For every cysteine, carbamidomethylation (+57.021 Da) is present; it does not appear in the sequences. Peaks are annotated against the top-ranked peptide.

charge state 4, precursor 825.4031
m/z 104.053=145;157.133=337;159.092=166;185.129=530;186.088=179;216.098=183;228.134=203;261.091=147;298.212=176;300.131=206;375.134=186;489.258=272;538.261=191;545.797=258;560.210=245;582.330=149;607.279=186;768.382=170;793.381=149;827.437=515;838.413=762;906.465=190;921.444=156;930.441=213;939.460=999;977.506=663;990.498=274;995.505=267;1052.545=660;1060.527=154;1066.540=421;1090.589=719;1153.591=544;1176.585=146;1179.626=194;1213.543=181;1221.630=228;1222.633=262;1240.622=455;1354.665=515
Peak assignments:
| m/z | ion |
|---|---|
| 1060.527 | y11 |
| 930.441 | y20^2+ |
| 1213.543 | b11 |
| 607.279 | b11^2+ |
| 921.444 | y20-H2O^2+ |
ID: LPHNATTGYEELLPEGGSAEATDGSGTLQGGLR
P(correct): 0.60
Measured neutral mass: 3297.583 Da

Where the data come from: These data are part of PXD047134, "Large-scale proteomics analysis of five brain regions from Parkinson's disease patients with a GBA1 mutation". The sample was sourced from Homo sapiens. The sample: material: brain tissue; clinical group: idiopathic Parkinson's disease. Digested with trypsin. Spectra from Q Exactive HF, fragmentation method HCD.